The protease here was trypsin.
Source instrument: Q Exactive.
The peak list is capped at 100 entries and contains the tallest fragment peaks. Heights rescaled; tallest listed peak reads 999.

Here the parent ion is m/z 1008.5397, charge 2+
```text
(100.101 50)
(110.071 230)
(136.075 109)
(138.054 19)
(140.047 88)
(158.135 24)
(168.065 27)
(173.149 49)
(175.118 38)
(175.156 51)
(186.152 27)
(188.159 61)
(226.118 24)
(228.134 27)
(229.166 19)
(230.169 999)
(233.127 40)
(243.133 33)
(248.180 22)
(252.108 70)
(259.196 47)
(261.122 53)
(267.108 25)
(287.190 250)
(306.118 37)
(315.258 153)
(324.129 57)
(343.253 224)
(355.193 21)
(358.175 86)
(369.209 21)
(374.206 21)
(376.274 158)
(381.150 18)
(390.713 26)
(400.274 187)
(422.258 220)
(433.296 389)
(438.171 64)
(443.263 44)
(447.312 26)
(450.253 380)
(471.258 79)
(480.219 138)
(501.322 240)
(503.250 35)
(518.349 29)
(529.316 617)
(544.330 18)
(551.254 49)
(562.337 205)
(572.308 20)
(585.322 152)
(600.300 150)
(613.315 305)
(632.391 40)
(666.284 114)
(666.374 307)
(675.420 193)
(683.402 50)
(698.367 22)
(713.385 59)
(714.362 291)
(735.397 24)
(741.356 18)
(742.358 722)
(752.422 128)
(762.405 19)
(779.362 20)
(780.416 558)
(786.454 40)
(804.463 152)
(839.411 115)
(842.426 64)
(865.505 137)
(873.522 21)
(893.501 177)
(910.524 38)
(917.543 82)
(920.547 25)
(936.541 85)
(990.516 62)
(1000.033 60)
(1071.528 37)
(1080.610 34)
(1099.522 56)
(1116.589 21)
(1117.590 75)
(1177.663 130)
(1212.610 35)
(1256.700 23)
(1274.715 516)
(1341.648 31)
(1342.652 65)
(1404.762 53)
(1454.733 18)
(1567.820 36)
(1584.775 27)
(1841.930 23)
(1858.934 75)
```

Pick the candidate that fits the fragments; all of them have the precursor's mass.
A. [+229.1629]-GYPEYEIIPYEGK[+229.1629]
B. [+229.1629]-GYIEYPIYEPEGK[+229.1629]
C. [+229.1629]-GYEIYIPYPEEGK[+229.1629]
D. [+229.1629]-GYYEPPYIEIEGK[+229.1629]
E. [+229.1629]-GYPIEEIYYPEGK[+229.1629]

D, sequence [+229.1629]-GYYEPPYIEIEGK[+229.1629]. Per candidate, the matched b and y ions number 9 for A, 6 for B, 6 for C, 18 for D and 7 for E.

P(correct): 99%
Labelled peaks: {"y(1)": 376.274, "y(2)": 433.296, "y(3)": 562.337, "y(4)": 675.420, "y(5)": 804.463, "y(6)": 917.543, "y(7)": 1080.610, "y(8)": 1177.663, "y(9)": 1274.715, "b(1)": 287.190, "b(2)": 450.253, "b(3)": 613.315, "b(4)": 742.358, "b(5)": 839.411, "b(7)": 1099.522, "b(8)": 1212.610, "b(9)": 1341.648, "b(10)": 1454.733, "y(3)-H2O": 544.330, "y(5)-H2O": 786.454, "y(9)-H2O": 1256.700, "a(1)": 259.196, "a(2)": 422.258, "a(3)": 585.322, "a(4)": 714.362, "a(7)": 1071.528, "int(PPY)": 358.175, "int(PYI)": 374.206, "int(PPYI)": 471.258, "int(PYIE)": 503.250, "int(PPYIE)": 600.300, "int(PPYIEI)": 713.385, "imm. Y": 136.075, "tag ion": 230.169}